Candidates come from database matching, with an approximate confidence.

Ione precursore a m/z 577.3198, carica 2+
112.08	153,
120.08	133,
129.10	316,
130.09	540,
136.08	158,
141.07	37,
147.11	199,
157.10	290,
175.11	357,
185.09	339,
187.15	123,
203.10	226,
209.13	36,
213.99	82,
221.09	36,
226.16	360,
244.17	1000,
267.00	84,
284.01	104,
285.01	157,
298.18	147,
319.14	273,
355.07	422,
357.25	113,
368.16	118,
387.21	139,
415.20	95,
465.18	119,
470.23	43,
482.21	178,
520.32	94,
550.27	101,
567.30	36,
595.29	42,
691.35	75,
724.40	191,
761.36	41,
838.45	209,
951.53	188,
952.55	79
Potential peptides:
- TTLNGFYIPK - 99%
Theoretical neutral mass: 1152.6179 Da; Bond coverage: 7 of 9; Protein: Cytochrome P450 1A2 (CYP1A2, P05177); Position in protein: 394-403; Organism: Homo sapiens
Peak annotations:
* 244.17 = y2
* 130.09 = y1-NH3
* 226.16 = y2-H2O
* 175.11 = a2
* 185.09 = b2-H2O
* 129.10 = y1-H2O
* 319.14 = int(NGF)
* 203.10 = b2
* 838.45 = y7
* 147.11 = y1
* 724.40 = y6
* 951.53 = y8
* 482.21 = int(NGFY)
* 136.08 = Y immonium
* 298.18 = b3-H2O
* 120.08 = F immonium
* 368.16 = int(GFY)
* 357.25 = y3
* 520.32 = y4
* 470.23 = b5-NH3

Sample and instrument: Source organism: Homo sapiens. Fragmentation by HCD.